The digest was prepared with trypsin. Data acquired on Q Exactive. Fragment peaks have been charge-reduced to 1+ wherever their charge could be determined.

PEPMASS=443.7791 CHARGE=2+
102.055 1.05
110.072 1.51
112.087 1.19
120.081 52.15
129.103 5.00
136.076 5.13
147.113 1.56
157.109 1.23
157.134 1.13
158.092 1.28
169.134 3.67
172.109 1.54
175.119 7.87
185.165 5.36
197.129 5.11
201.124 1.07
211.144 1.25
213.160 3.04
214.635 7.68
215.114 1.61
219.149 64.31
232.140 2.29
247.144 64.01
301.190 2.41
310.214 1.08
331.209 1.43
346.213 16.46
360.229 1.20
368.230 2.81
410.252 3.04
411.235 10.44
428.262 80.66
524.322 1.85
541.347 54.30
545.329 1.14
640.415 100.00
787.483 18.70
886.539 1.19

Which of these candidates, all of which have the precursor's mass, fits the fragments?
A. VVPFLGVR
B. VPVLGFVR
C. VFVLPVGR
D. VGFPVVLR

C fits best.

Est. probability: 0.99
Marked peaks: {"112.087": "imm. R-NH3", "120.081": "imm. F", "157.109": "y1-H2O", "158.092": "y1-NH3", "169.134": "internal PV-CO", "175.119": "y1", "185.165": "internal VL-CO", "197.129": "internal PV", "211.144": "internal LP", "213.160": "internal VL", "214.635": "y4++", "215.114": "y2-NH3", "219.149": "a2", "232.140": "y2", "247.144": "b2", "310.214": "internal VLP", "331.209": "y3", "346.213": "b3", "360.229": "internal FVL", "410.252": "y4-H2O", "411.235": "y4-NH3", "428.262": "y4", "524.322": "y5-NH3", "541.347": "y5", "640.415": "y6", "787.483": "y7"}